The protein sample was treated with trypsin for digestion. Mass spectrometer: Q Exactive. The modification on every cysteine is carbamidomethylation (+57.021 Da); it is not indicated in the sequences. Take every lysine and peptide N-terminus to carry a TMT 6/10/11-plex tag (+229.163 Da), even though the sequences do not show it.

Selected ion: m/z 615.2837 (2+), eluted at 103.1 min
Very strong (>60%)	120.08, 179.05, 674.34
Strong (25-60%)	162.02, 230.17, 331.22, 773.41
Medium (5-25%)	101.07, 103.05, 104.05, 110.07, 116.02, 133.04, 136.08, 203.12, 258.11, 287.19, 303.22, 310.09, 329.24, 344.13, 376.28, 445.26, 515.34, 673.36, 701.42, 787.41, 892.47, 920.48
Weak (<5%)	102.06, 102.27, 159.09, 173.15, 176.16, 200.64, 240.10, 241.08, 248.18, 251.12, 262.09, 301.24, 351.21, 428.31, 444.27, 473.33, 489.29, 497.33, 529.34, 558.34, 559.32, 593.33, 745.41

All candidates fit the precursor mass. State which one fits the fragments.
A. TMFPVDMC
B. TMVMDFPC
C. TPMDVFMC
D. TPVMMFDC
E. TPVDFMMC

C
The number of matched b and y ions is 4 for A, 2 for B, 7 for C, 2 for D and 4 for E.

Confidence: 99%
Peak annotations: immonium M at 104.05; immonium F at 120.08; immonium C(cam) at 133.04; y1 at 179.05; intact tag at 230.17; a1 at 303.22; y2 at 310.09; b1 at 331.22; int. PMD at 344.13; b3 at 559.32; b4 at 674.34; a5 at 745.41; b5 at 773.41; b6 at 920.48